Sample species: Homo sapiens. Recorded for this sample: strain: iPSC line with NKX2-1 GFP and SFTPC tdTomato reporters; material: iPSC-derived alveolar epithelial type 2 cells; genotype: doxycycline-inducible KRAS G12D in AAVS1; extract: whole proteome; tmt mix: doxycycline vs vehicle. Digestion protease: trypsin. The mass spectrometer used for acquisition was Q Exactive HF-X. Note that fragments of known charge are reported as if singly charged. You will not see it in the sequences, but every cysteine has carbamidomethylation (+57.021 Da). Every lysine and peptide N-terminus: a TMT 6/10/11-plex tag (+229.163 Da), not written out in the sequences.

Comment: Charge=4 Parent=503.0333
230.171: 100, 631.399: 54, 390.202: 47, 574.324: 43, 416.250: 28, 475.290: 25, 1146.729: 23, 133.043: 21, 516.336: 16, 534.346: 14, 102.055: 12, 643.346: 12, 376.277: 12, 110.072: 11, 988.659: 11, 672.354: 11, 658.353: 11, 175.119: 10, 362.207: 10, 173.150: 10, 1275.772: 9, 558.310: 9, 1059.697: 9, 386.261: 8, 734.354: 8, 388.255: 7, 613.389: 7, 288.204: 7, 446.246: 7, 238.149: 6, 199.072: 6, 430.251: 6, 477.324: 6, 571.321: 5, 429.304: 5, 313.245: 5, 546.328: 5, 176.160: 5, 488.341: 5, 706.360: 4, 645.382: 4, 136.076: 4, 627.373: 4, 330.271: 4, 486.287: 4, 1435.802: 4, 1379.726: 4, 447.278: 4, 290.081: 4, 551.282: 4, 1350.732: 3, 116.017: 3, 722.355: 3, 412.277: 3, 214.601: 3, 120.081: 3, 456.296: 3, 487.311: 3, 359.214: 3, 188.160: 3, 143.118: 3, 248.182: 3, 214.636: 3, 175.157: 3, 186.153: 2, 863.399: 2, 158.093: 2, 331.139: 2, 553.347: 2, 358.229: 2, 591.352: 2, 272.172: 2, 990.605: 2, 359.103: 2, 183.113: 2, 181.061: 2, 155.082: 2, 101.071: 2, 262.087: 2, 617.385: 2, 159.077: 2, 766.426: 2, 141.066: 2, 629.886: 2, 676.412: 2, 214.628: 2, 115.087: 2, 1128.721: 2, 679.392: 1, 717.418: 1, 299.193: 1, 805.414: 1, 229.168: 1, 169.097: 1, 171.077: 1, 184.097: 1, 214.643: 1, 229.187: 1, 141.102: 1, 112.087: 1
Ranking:
  CLACESAKPGTK - 0.99
Modified residues: only the fixed ones | Formula: C77[13C]12H152N19[15N]3O25S2 | Mass error: -0.7 ppm | Matched intensity: 61% | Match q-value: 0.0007 | Protein match: Nuclear pore complex protein Nup153 (NUP153, P49790) | Measured neutral mass: 2008.104 Da | Residues the ladder does not order: L2-A3
Peak annotations:
mz,ion
102.055,Imm-E
133.043,Imm-C(cam)
141.066,int. SA-H2O
155.082,int. PG
159.077,int. SA
230.171,whole tag
262.087,int. CE-CO
290.081,int. CE
362.207,a1
376.277,y1
390.202,b1
429.304,int. AK
475.290,a2
477.324,y2
516.336,y3-H2O
534.346,y3
546.328,a3
574.324,b3
613.389,y4-H2O
631.399,y4
645.382,int. ESAK
706.360,a4
734.354,b4
863.399,b5
988.659,y5
1059.697,y6
1128.721,y7-H2O
1146.729,y7
1275.772,y8
1435.802,y9